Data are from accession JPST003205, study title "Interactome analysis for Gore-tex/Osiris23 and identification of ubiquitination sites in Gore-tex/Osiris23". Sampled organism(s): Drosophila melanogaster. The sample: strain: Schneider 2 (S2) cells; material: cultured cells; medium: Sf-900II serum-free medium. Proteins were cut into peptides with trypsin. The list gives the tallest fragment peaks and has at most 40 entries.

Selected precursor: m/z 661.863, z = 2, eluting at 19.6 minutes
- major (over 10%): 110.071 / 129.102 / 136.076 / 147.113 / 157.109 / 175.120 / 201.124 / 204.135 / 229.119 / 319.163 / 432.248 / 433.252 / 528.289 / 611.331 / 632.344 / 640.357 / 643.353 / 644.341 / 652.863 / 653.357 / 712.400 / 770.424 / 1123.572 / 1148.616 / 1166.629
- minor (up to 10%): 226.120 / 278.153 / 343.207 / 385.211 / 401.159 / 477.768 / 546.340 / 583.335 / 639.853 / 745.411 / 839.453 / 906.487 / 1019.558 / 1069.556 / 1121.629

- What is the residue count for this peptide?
  Length: 12 residues.

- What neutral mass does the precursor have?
  Applying (m/z − 1.00728) × 2 yields 1321.711 Da.

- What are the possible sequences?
  RPGTQAPPTLER [0.99]

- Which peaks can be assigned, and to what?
  157.109 -> y1-H2O; 175.120 -> y1; 583.335 -> a6; 611.331 -> b6; 652.863 -> p-H2O²⁺; 653.357 -> p-NH3²⁺; 712.400 -> y6; 906.487 -> b9; 1019.558 -> b10; 1069.556 -> y10; 1148.616 -> b11; 1166.629 -> y11

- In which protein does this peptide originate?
  Fatty acid synthase (FASN1, B7Z001), residues 1241 to 1252 (other genes whose proteins hold it: 1).